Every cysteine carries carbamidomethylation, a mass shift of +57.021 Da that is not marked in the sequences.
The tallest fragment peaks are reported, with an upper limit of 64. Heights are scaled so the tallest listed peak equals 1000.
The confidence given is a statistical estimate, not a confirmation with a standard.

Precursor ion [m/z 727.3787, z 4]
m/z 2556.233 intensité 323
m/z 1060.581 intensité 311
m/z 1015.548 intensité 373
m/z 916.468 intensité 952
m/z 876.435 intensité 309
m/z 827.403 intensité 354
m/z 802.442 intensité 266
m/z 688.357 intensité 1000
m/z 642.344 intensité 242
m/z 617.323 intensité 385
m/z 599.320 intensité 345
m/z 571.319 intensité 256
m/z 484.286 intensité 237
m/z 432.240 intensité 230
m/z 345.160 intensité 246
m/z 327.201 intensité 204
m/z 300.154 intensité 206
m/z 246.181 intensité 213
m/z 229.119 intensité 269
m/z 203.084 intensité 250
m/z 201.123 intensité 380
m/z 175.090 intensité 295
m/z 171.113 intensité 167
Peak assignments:
ion	m/z
y(2)	246.181
y(4)	432.240
y(6)	617.323
y(7)	688.357
y(9)	916.468
y(10)	1015.548
b(2)	203.084
b(4)	345.160
b(6)	571.319
y(6)-H2O	599.320
a(2)	175.090
AV internal	171.113
LS internal	201.123
DL internal	229.119
GEI internal	300.154
Proposed sequence: AMAALLSGEIAALSTGFSEAVDLANAGEVK
Est. probability: 0.90
Calculated monoisotopic mass: 2905.4743 Da | Mass error: +3.9 ppm | Bond coverage: 9 of 29 | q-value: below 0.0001 | From protein: Bordetella uptake gene family protein (SPO0186, Q5LWY4) | Organism: Ruegeria pomeroyi | Observed mass: 2905.486 Da | Stretches of unproven order: A1-M2, S7-A20, D22-L23, N25-A26, G27-E28, V29-K30

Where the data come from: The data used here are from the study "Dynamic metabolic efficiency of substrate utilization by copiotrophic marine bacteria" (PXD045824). Species listed for the study: Alteromonas macleodii and Ruegeria pomeroyi DSS-3. Sample details: strain: DSS-3; material: cells; medium: acetate. Digest: trypsin. The mass spectrometer was Orbitrap Fusion.